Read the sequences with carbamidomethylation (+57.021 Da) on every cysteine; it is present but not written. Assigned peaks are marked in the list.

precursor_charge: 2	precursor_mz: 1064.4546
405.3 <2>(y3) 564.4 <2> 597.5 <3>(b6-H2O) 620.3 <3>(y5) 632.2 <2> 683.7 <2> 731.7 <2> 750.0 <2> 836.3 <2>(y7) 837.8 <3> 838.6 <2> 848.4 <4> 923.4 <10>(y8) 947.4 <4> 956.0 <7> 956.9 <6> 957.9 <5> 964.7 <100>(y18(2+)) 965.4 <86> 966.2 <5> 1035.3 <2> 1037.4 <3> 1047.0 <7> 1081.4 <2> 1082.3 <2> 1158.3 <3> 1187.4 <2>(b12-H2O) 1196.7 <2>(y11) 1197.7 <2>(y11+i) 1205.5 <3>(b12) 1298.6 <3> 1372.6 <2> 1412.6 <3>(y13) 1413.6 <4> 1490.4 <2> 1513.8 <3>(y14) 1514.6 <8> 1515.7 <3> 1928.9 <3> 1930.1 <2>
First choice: TVPDTTTDTDSASSESQEEK
Chance of being right: 90%
Not ruled out: nothing close
Modified residues: none
Theoretical neutral mass: 2126.8975 Da
Error: -1.3 ppm
Share of listed intensity explained: 43%
Backbone bonds with an ion: 8 of 19
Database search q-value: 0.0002
From protein: Histidine kinase/HSP90-like ATPase domain-containing protein (KP509_31G021500, A0A8T2QW36)
Location: 325-344
Species: Ceratopteris richardii
Residues whose order the peaks leave open: T1-V2, P3-T6, D8-T9, D10-A12, S14-E15, S16-Q17, E18-K20

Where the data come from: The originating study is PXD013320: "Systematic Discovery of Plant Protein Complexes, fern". The sample material stems from Ceratopteris richardii. Sample conditions: run type: fraction series; material: frond extract; extract: native extract, size exclusion chromatography. Protease: trypsin. Which instrument? Orbitrap Fusion. The fragment scans are low resolution (about ±0.5 m/z).